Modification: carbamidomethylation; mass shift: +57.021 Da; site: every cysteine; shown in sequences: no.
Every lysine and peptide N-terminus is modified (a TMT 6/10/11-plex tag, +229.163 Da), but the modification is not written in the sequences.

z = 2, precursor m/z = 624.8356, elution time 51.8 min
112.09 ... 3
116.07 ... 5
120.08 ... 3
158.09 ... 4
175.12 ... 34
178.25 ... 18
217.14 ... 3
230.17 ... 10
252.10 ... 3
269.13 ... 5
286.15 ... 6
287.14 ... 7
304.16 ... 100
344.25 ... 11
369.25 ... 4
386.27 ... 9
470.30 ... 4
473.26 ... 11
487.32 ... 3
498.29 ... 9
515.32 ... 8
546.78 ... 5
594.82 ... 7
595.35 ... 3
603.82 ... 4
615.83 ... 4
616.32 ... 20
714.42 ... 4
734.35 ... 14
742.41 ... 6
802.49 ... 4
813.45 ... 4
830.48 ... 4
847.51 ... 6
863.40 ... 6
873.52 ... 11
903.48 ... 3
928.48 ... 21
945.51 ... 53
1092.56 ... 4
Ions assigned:
- y1 +R, 175.12
- y2 +E, 304.16
- y6, 734.35
- y7 +E, 863.40
- b1 +R, 386.27
- b2 +E, 515.32
- b5 +PFA, 830.48
- b6 +D, 945.51
- b6++, 473.26
- y1-NH3, 158.09
- y2-H2O, 286.15
- y2-NH3, 287.14
- b2-NH3, 498.29
- b3-NH3, 595.35
- b4-NH3, 742.41
- b5-NH3, 813.45
- b6-NH3, 928.48
- a2, 487.32
- a5, 802.49
- precursor-H2O++, 615.83
- precursor-NH3++, 616.32
- imm R-NH3, 112.09
- imm F, 120.08
- tag ion, 230.17
Suggested sequence: REPFADER (confidence 0.98)
PTMs: only the fixed ones
Precursor mass error: +8.4 ppm
Share of listed intensity explained: 78%
Species: Desulfitobacterium hafniense
Residues whose order the peaks leave open: P3-A5

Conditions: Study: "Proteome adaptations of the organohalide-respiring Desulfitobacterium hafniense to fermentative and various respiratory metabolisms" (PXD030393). Sample origin: Desulfitobacterium hafniense DCB-2. Experimental condition: strain: DCB-2; material: cells; extract: OFF-Gel peptide fraction; fraction: 02. The protein sample was treated with trypsin for digestion. The fragmentation method was HCD, and the measurements were made on Orbitrap Fusion Lumos.